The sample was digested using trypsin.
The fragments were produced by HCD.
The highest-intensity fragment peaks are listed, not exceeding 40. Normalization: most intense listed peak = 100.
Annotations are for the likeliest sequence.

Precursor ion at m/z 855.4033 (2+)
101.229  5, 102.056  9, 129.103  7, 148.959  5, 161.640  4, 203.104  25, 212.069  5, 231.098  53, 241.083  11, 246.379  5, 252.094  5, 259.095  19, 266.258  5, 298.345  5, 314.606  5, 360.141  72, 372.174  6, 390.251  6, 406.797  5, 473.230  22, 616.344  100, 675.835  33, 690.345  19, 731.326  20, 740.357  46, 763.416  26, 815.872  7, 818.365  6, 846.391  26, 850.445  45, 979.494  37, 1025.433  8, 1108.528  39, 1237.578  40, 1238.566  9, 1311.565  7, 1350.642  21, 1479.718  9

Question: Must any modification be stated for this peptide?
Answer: No modifications to list.

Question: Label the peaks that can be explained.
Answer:
390.251: y3 +RSK
616.344: y5 +PE
763.416: y6 +F
850.445: y7 +S
979.494: y8 +E
1108.528: y9 +E
1237.578: y10 +E
1350.642: y11 +L
675.835: y11^2
1479.718: y12 +E
740.357: y12^2
231.098: b2 +TE
360.141: b3 +E
473.230: b4 +L
731.326: b6 +EE
129.103: y1-H2O
203.104: a2
846.391: p-H2O^2
241.083: EE-H2O internal
259.095: EE internal
102.056: Imm-E

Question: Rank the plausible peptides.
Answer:
1. TEELEEESFPERSK (confidence 0.99)